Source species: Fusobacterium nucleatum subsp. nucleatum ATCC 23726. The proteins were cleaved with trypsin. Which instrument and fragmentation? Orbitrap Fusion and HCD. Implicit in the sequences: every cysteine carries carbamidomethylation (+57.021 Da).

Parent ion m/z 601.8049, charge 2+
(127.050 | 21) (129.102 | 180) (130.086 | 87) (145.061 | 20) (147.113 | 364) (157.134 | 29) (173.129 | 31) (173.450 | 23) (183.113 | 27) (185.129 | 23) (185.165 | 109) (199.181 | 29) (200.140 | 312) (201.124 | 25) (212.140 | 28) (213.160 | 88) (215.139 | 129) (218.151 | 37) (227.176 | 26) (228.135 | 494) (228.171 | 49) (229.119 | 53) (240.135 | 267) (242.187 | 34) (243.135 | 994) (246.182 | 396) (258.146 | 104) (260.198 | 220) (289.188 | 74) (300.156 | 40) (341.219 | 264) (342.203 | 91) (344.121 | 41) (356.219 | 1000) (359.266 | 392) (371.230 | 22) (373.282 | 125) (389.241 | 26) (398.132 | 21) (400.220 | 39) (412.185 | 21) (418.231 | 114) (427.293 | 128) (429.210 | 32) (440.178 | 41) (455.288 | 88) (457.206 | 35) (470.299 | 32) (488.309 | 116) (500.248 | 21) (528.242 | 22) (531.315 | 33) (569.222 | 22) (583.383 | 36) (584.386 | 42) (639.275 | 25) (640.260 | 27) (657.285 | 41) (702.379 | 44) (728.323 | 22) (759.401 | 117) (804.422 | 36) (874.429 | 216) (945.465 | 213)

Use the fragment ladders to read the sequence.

For precursor m/z 601.8049 and charge 2+: neutral mass 1201.595 Da.

Here is the y series, read from the C-terminus and starting from water plus a proton (19.018):
y1 147.113: +128.095 = K
y2 218.151: +71.038 = A
y3 289.188: +71.037 = A
y4 418.231: +129.043 = E
y5 531.315: +113.084 = L/I
y7 702.379: +171.064 = perhaps G + N (order unknown)
y8 759.401: +57.022 = G
y9 874.429: +115.028 = a mass that would fit D
y10 945.465: +71.036 = A
Between the last y ion and the whole peptide (MH+): 257.14 = perhaps E + K, or R + T (order unknown)

Starting from a proton (1.007), the b series reads from the N-terminus:
b2 145.061: +144.054 = perhaps G + S (order unknown)
b3 258.146: +113.085 = L/I

Sequence with mass gaps: [gap 144.054]LA[gap 115.028]G[gap 171.064]LEAAK. I and L are not distinguished.

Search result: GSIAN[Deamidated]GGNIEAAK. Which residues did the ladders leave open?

- GS: calculated 144.053, observed 144.054
- N[Deamidated]: calculated 115.027, observed 115.028
- GN: calculated 171.064, observed 171.064
Calculated mass 1201.594 Da; observed 1201.595 Da.

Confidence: very high, 99%
Marked peaks: b2-18 (127.050), y1-18 (129.102), y1-17 (130.086), b2 (145.061), y1 (147.113), y2-18 (200.140), y2-17 (201.124), y2 (218.151), b3-18 (240.135), b3 (258.146), y3 (289.188), internal IAN[Deamidated] (300.156), internal N[Deamidated]GGN (344.121), y4-18 (400.220), y4 (418.231), y5 (531.315), y7 (702.379), y8 (759.401), y9 (874.429), y10 (945.465)